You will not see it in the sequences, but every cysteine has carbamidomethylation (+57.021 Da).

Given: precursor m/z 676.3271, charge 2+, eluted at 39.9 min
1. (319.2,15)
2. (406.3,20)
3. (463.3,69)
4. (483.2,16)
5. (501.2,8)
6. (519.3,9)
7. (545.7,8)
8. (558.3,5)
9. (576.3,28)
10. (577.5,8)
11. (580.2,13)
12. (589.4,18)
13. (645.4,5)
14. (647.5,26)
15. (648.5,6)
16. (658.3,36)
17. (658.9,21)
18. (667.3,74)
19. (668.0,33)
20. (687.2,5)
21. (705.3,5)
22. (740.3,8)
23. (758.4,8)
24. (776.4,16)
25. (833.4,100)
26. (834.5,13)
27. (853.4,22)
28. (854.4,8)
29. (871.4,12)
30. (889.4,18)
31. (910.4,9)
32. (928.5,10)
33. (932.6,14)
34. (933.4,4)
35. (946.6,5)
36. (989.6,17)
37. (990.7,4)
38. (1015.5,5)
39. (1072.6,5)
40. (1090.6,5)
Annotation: 319.2 -> y3, 406.3 -> y4, 463.3 -> y5, 501.2 -> b6-18, 519.3 -> b6, 576.3 -> b7 or y6, 589.4 -> y13^2, 647.5 -> y7, 648.5 -> y7 isotope, 667.3 -> precursor-18^2, 687.2 -> b8-18, 705.3 -> b8, 776.4 -> b9 or y8, 833.4 -> y9, 834.5 -> y9 isotope, 871.4 -> b10-18, 889.4 -> b10, 928.5 -> b11-18, 932.6 -> y10, 933.4 -> y10 isotope, 946.6 -> b11, 989.6 -> y11, 990.7 -> y11 isotope, 1015.5 -> b12-18
Possible sequences:
* SSSTGVGEALGSGSR (99%)
Mods: none
Molecular formula: C52H90N18O24
Precursor error: +1.6 ppm
Matched intensity: 70%
Bonds covered: 8 of 14
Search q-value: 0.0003

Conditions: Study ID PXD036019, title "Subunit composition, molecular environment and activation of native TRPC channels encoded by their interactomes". Organisms in this study: Mus musculus and Rattus norvegicus. Experimental condition: material: brain plasma membrane-enriched fraction; extract: solubilised in ComplexioLyte CL-91. The digesting enzyme was trypsin. MS2 resolution: low (0.5 m/z tolerance).